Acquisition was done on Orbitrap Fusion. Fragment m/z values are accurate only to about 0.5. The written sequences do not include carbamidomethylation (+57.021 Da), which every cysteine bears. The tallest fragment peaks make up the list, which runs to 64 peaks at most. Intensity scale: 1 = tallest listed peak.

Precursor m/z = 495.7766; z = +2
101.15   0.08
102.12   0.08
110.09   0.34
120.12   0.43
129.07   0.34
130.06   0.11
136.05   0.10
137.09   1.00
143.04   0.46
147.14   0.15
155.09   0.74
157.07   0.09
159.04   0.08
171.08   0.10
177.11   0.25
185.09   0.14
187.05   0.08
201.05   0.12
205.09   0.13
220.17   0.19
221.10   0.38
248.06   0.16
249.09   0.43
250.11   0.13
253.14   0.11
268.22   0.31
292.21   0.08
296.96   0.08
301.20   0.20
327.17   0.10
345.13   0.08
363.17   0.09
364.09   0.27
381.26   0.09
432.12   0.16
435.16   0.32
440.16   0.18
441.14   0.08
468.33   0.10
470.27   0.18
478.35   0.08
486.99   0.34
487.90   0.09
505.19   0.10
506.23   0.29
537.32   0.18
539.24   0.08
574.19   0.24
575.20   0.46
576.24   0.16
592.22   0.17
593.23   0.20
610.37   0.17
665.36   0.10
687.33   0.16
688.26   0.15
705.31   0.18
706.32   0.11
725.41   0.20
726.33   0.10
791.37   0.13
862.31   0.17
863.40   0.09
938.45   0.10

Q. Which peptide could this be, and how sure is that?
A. QHDAASLLK(+8.01)
Confidence: 0.99

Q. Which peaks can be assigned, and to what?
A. y1-H2O at 137.09; y1 at 155.09; b2-NH3 at 249.09; parent-H2O 2+ at 486.99; immonium H at 110.09; b4-NH3 at 435.16; y2 at 268.22; b5-NH3 at 506.23; b3-NH3 at 364.09; y7 at 725.41; b7-H2O at 705.31; b6-H2O at 592.22; y6 or b6 at 610.37; y8 at 862.31; b2-H2O at 248.06; y7 isotope at 726.33; y4 at 468.33; b5-H2O at 505.19; y8 isotope at 863.40; b3-H2O or y7 2+ at 363.17; y3 or b3 at 381.26; a1 at 101.15; y5 at 539.24

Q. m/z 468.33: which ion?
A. mz=468.33; ion=y4; description=the last 4 residues (SLLK), charge 1+

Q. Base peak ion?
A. The ion at m/z 137.09 is y1-H2O, corresponding to the last residue (K), charge 1+ after loss of water.

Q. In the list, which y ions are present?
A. y1, y2, y4, y5, y7 and y8.